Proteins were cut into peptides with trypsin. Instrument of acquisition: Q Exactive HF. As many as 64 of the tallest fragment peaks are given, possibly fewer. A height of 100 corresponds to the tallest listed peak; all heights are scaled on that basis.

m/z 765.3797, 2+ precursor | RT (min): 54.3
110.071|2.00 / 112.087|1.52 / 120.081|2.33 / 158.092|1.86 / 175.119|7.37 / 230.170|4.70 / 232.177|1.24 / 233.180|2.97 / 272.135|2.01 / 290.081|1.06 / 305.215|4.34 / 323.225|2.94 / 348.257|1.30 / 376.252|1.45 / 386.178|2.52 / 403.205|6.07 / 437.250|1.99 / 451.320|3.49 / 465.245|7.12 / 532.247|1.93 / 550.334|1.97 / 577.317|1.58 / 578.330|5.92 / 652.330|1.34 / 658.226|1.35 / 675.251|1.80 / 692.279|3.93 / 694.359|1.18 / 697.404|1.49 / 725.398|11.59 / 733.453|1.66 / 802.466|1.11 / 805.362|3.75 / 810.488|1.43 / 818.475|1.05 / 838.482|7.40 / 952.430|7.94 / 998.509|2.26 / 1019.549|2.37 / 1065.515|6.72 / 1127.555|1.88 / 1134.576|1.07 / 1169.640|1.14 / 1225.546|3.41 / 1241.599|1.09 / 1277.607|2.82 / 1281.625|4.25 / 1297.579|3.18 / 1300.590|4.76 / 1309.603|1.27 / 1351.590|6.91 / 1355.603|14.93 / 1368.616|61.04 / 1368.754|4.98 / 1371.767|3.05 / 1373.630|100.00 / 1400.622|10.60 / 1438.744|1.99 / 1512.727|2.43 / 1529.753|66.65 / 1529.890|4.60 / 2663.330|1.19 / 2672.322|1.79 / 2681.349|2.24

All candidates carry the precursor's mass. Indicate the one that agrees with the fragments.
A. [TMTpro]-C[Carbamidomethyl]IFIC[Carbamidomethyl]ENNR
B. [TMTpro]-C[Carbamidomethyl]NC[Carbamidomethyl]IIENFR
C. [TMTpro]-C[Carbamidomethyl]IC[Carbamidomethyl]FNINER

A, which is [TMTpro]-C[Carbamidomethyl]IFIC[Carbamidomethyl]ENNR. Per candidate, the matched b and y ions number 14 for A, 3 for B and 5 for C.

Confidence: 99%
Ions assigned: 1529.75: precursor; 725.40: b3; 952.43: y7; 838.48: b4; 175.12: y1; 465.25: b1; 1065.52: y8; 403.21: y3; 578.33: b2; 305.22: tag ion; 692.28: y5; 805.36: y6; 386.18: y3-NH3; 120.08: immonium F; 998.51: b5; 272.14: y2-NH3; 437.25: a1; 550.33: a2; 532.25: y4; 1127.56: b6; 158.09: y1-NH3; 675.25: y5-NH3; 112.09: immonium R-NH3; 697.40: a3; 810.49: a4; 1241.60: b7